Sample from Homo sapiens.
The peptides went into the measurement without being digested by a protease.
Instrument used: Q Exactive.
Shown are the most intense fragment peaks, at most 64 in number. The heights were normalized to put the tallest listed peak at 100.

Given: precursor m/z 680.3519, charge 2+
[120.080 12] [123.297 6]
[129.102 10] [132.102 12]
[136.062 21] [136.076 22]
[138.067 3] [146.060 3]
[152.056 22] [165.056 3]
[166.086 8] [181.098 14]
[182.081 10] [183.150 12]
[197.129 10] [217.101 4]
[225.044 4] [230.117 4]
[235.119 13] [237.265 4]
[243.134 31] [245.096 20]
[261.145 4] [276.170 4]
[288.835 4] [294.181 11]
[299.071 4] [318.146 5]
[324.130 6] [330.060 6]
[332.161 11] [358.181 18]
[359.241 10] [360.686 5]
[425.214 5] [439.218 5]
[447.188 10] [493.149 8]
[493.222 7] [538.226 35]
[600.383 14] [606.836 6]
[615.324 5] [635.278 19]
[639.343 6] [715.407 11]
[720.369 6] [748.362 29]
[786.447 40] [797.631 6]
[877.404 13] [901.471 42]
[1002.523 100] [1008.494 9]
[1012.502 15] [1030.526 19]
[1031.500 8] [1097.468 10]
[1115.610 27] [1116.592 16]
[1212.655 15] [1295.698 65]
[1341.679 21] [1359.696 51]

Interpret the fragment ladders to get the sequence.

Neutral mass 1358.689 Da (precursor m/z 680.3519, 2+).

Reading the y ions from the C-terminus, with water plus a proton (19.018) as the start:
y1 132.102: +113.084 = L/I
y3 359.241: +227.139 = a gap, perhaps A + R, or L/I + N, or Q + V
y5 600.383: +241.142 = a gap, perhaps L/I + Q
y6 715.407: +115.024 = D
y7 786.447: +71.040 = A
y8 901.471: +115.024 = D
y9 1002.523: +101.052 = T
y10 1115.610: +113.087 = L/I
y11 1212.655: +97.045 = P
Remaining mass between the last y ion and MH+: 147.04 = M(+15.99)

From the N-terminus, the b series, with one proton (1.007) as its origin:
b2 245.096: +244.089 = a gap, perhaps D + E, or M(+15.99) + P
b3 358.181: +113.085 = L/I

Result: M[Oxidation]PLTDAD[241.142][227.139]L, incomplete where a mass is shown. L = Leu or Ile.

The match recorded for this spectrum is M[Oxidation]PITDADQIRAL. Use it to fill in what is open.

The gap of 241.142 is QI, calculated 241.143.
The gap of 227.139 is RA, calculated 227.138.
Total: 1358.686 Da calculated, 1358.689 Da from the precursor.

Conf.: 99%
Ion assignments:
  132.102 y1
  359.241 y3
  600.383 y5
  715.407 y6
  786.447 y7
  901.471 y8
  1002.523 y9
  1115.610 y10
  1212.655 y11
  606.836 y11(2+)
  245.096 b2
  358.181 b3
  181.098 b2-CH4SO
  294.181 b3-CH4SO
  217.101 a2
  1359.696 precursor